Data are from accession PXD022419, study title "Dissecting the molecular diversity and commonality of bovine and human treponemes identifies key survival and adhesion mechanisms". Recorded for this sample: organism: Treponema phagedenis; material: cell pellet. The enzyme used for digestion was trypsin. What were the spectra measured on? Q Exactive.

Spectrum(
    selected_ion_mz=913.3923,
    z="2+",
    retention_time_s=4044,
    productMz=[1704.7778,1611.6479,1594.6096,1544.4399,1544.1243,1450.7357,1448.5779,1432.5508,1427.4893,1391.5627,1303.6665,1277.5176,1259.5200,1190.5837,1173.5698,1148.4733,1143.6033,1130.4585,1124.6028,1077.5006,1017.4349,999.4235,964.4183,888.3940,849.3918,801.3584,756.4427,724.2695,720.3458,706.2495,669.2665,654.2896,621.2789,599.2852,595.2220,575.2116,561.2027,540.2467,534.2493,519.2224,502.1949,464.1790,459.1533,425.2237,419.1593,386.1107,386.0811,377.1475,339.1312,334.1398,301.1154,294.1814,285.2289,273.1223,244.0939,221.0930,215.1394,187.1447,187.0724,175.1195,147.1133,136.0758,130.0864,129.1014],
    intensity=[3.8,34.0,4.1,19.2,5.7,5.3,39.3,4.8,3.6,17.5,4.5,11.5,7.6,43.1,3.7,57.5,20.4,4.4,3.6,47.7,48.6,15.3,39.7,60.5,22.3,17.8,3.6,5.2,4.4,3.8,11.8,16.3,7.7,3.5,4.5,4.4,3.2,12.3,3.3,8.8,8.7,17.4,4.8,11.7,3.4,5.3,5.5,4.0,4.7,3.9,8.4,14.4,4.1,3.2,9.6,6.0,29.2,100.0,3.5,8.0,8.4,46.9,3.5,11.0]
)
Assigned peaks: {"129.1014": "y1-H2O", "130.0864": "y1-NH3", "136.0758": "immonium Y", "147.1133": "y1", "187.1447": "a2", "215.1394": "b2", "221.0930": "YG internal", "244.0939": "NE internal", "294.1814": "y2", "301.1154": "GNE internal", "377.1475": "FND internal", "425.2237": "y3", "464.1790": "YGNE internal", "540.2467": "y4", "654.2896": "y5", "801.3584": "y6", "888.3940": "y7", "999.4235": "y8-H2O", "1017.4349": "y8", "1130.4585": "y9-H2O", "1148.4733": "y9", "1259.5200": "y10-H2O", "1277.5176": "y10", "1391.5627": "y11", "1448.5779": "y12", "1594.6096": "y13-NH3", "1611.6479": "y13"}
Proposed peptide: TIYGNEMESFNDMFK
How sure: confident
Not ruled out: none
Mods: none | Chemical formula: C80H116N18O27S2 | Share of listed intensity explained: 64% | Cleavages seen: 13 of 14 | Order not shown by the fragments: T1-I2
Further peaks fit a co-eluting peptide: STGEFLLIDEVSGGNMR, charge 2, m/z 912.94; its peaks: y1 175.1195, y5 534.2493, y6 621.2789, y7 720.3458, y8 849.3918, y9 964.4183, y10 1077.5006, y11 1190.5837, y12 1303.6665, y13 1450.7357